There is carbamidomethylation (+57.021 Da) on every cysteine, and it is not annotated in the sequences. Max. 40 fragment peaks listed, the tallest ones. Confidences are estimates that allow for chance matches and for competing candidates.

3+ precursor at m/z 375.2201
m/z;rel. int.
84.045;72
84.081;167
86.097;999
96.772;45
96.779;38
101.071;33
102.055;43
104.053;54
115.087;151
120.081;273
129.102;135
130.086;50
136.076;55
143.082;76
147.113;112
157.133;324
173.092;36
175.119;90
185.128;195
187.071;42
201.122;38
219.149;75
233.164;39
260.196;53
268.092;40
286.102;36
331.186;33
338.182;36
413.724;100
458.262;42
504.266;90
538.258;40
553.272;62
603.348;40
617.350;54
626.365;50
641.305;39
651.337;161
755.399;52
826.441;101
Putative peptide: LAIAESHLAAK (prob. 99%)
Modified residues: none; Molecular formula: C50H86N14O15; Share of listed intensity explained: 65%; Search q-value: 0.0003; Neutral mass: 1122.638 Da; Cleavage: one end was not made by the enzyme; Order not fixed by the main ion series: L1-A2, S6-A10
Fragment assignments:
* 86.097 = imm L/I
* 157.133 = a2
* 185.128 = b2
* 84.081 = imm K-NH3
* 115.087 = AA-CO internal
* 129.102 = y1-H2O
* 147.113 = y1
* 826.441 = y8
* 413.724 = y8^2+
* 143.082 = AA internal
* 84.045 = imm E-H2O
* 755.399 = y7
* 130.086 = y1-NH3
* 626.365 = y6
* 102.055 = imm E
* 201.122 = y2-NH3
* 338.182 = SHL internal

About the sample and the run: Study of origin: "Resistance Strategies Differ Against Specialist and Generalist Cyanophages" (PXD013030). Sample conditions: organism: Synechococcus; treatment: cyanophage infection. Digestion was done with trypsin. Acquisition details: instrument Q Exactive, fragmentation HCD.